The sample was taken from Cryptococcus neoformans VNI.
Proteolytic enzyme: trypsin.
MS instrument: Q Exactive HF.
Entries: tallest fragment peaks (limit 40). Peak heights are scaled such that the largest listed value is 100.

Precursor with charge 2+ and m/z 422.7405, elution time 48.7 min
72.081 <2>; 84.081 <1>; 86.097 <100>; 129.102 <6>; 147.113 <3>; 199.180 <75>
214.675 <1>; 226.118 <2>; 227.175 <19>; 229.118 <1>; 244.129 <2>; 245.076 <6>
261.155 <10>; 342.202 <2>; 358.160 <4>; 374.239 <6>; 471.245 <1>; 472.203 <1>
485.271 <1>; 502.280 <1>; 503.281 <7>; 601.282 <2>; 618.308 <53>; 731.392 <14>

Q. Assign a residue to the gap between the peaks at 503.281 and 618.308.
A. Here the gap is 115.027, a match for aspartate (D) with its residue mass of 115.027.

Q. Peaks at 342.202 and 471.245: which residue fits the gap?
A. With a residue mass of 129.043, glutamate (E) matches the gap of 129.043.

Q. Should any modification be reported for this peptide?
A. Nope.

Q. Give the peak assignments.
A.
| m/z | ion |
|---|---|
| 147.113 | y1 +K |
| 261.155 | y2 +N |
| 374.239 | y3 +L |
| 503.281 | y4 +E |
| 618.308 | y5 +D |
| 731.392 | y6 +L |
| 227.175 | b2 +LL |
| 342.202 | b3 +D |
| 471.245 | b4 +E |
| 129.102 | y1-H2O |
| 244.129 | y2-NH3 |
| 485.271 | y4-H2O |
| 601.282 | y5-NH3 |
| 199.180 | a2 |
| 229.118 | internal-LD |
| 245.076 | internal-DE |
| 358.160 | internal-LDE |
| 472.203 | internal-DELN |
| 84.081 | imm K-NH3 |
| 86.097 | imm L/I |

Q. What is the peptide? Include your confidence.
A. LLDELNK
Probability correct: 98%

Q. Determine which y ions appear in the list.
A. y1, y2, y3, y4, y5 and y6.

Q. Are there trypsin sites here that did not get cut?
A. Missed cleavages: none.